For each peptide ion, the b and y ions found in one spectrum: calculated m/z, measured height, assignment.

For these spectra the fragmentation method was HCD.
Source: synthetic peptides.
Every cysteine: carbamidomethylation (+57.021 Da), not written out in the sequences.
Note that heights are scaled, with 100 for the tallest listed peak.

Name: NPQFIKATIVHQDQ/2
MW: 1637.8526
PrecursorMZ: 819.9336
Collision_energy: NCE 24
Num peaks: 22
147.076 39 y1
340.162 23 b3
390.162 25 y3
487.230 25 b4
527.221 65 y4
600.314 30 b5
625.356 18 b11 2+
626.289 28 y5
689.385 46 b12 2+
714.386 30 y12 2+
739.373 14 y6
746.899 100 b13 2+
762.912 49 y13 2+
799.446 12 b7
840.421 14 y7
900.494 11 b8
911.458 30 y8
1039.553 35 y9
1112.646 32 b10
1152.637 30 y10
1249.705 21 b11
1299.706 26 y11

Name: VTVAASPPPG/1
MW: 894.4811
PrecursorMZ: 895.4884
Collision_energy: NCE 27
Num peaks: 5
173.092 3 y2
270.145 11 y3
367.198 100 y4
454.230 6 y5
626.351 2 b7

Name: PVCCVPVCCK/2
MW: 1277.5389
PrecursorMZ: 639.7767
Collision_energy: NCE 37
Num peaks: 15
147.113 5 y1
197.128 31 b2
307.143 24 y2
332.151 1 y5 2+
357.159 44 b3
467.174 57 y3
517.190 20 b4
566.242 8 y4
616.258 9 b5
663.295 100 y5
713.311 2 b6
762.364 11 y6
922.394 6 y7
1082.425 10 y8
1181.493 2 y9

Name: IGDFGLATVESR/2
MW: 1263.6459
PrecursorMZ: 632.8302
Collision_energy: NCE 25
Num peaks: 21
171.113 11 b2
175.119 2 y1
262.151 12 y2
286.140 43 b3
391.194 18 y3
433.208 14 b4
490.230 22 b5
490.262 21 y4
547.777 3 y10 2+
576.288 4 y11 2+
591.310 48 y5
603.314 18 b6
662.347 100 y6
674.351 10 b7
775.431 28 y7
832.452 90 y8
874.467 1 b9
979.521 26 y9
1003.509 2 b10
1094.548 17 y10
1151.569 36 y11